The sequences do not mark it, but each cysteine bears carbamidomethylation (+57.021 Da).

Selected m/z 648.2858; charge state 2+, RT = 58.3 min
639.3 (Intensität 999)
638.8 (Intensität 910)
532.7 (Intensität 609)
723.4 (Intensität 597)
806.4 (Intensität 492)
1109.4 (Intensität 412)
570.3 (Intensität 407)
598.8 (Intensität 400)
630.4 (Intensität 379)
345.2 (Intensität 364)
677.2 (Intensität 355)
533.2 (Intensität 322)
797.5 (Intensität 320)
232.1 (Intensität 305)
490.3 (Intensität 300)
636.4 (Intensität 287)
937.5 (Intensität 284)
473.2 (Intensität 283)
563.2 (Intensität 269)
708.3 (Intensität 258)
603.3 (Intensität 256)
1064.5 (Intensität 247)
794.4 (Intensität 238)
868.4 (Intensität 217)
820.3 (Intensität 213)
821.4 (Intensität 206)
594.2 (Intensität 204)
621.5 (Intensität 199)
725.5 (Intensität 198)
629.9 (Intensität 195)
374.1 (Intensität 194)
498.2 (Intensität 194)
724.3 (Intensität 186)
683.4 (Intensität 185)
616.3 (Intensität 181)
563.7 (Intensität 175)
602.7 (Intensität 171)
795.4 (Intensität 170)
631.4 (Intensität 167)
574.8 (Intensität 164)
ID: VSGDMENSMLGR
Conf.: 0.99
Modified residues: none
Molecular formula: C50H86N16O20S2
Explained intensity: 37%
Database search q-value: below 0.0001
Protein match: Uncharacterized protein (AB1Y20_008135, A0AB34IW05)
Protein positions: 142-153
Residues whose order the peaks leave open: G3-D4, G11-R12
Interpreted peaks: 232.1: y2, 345.2: y3, 563.2: y5, 677.2: y6, 806.4: y7, 937.5: y8, 1109.4: y10, 598.8: y11^2, 490.3: b5, 820.3: b8, 1064.5: b10, 639.3: p-H2O^2

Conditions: The origin of the sample is Prymnesium parvum. The sample: strain: 12B1; material: lyophilized cell pellet; extract: tryptic peptides (urea/SDS lysate). Proteins were proteolysed with trypsin. Acquisition: CID on Orbitrap Fusion. The fragment scans are low resolution (about ±0.5 m/z).